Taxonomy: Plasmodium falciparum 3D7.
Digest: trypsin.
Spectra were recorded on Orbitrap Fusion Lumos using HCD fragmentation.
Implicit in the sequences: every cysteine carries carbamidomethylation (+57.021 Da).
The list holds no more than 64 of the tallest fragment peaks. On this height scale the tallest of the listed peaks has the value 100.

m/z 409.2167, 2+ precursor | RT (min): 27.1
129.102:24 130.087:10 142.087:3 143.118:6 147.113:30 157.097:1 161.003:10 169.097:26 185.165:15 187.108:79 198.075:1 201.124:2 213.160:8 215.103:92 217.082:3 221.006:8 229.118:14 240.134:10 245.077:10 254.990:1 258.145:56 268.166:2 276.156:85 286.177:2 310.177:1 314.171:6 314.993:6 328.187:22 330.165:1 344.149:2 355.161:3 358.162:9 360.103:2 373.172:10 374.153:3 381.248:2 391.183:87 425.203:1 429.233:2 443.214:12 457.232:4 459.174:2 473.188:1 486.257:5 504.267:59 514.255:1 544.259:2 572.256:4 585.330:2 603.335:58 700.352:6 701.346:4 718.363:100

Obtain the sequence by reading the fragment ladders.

Precursor record: m/z 409.2167 | charge 2+ | neutral mass 816.419 Da.

The y ladder begins at 19.018 (water plus a proton) and is read from the C-terminus:
y1 147.113: +128.095 = K
y2 276.156: +129.043 = E
y3 391.183: +115.027 = D
y4 504.267: +113.084 = L/I
y5 603.335: +99.068 = V
y6 718.363: +115.028 = D
Remainder from the last y ion to MH+: 99.06 = V

We read the b series from the N-terminus, starting from a proton (1.007):
b2 215.103: +214.096 = possibly D + V
b3 314.171: +99.068 = V

We match the spectrum to VDVIDEK, calculated mass 816.423 Da. The ladders do not distinguish L from I.

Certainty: firm
Assignments: 147.113 -> y1 +K, 276.156 -> y2 +E, 391.183 -> y3 +D, 504.267 -> y4 +I, 603.335 -> y5 +V, 718.363 -> y6 +D, 215.103 -> b2 +VD, 314.171 -> b3 +V, 129.102 -> y1-H2O, 130.087 -> y1-NH3, 258.145 -> y2-H2O, 373.172 -> y3-H2O, 374.153 -> y3-NH3, 486.257 -> y4-H2O, 585.330 -> y5-H2O, 700.352 -> y6-H2O, 187.108 -> a2, 286.177 -> a3, 185.165 -> internal VI-CO, 201.124 -> internal ID-CO, 213.160 -> internal VI, 217.082 -> internal DE-CO, 229.118 -> internal ID, 245.077 -> internal DE, 328.187 -> internal DVI, 358.162 -> internal IDE, 443.214 -> internal DVID, 457.232 -> internal VIDE